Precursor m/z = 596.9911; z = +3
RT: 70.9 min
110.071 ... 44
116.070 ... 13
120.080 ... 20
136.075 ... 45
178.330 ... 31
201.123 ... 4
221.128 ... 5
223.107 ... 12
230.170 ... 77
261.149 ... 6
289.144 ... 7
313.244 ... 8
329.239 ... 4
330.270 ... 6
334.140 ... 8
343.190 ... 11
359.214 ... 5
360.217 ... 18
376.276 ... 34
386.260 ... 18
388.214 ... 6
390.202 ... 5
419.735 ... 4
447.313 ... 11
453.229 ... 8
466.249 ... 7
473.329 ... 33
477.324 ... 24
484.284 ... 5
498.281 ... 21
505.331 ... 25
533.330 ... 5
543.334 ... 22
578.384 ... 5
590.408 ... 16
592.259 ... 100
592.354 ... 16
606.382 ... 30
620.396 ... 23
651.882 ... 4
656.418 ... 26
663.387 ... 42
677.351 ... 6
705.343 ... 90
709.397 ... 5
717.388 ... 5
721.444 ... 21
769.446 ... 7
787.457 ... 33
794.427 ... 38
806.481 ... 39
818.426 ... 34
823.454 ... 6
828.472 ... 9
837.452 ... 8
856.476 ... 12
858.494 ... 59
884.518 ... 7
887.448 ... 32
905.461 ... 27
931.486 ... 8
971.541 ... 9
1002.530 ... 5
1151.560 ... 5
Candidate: (+229.16)-C(+57.02)SDIISYTFK(+229.16)P [0.99]
Elemental formula: C76[13C]8H131N15[15N]2O23S | Precursor neutral mass: 1787.951 Da | Order not fixed by the main ion series: S2-D3
Fragment assignments: 116.070 = y1, 120.080 = imm. F, 136.075 = imm. Y, 230.170 = whole tag, 390.202 = b1, 473.329 = y2, 592.259 = b3, 606.382 = int(TFK(+229.16)), 620.396 = y3, 677.351 = a4, 705.343 = b4, 721.444 = y4, 769.446 = int(YTFK(+229.16)), 818.426 = b5, 837.452 = b10++, 887.448 = b6-H2O, 905.461 = b6, 971.541 = y6, 1151.560 = b8-H2O
Probable co-eluting peptide: (+229.16)-VVDLMAHMASK(+229.16)E/3 at m/z 597.00, with 543.334 = b3, 592.354 = y3, 656.418 = b4, 663.387 = y4, 787.457 = b5, 794.427 = y5, 858.494 = b6, 931.486 = y6

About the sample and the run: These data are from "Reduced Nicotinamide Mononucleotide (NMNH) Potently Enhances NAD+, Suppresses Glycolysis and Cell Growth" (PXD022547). In terms of species, the sample is from Homo sapiens. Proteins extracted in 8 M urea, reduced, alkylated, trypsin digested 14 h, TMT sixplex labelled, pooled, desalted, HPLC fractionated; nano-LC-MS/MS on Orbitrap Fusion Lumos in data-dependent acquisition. Conditions of this sample: material: cultured cells. The enzyme used for digestion was trypsin. MS/MS on Orbitrap Fusion Lumos, fragmentation by HCD.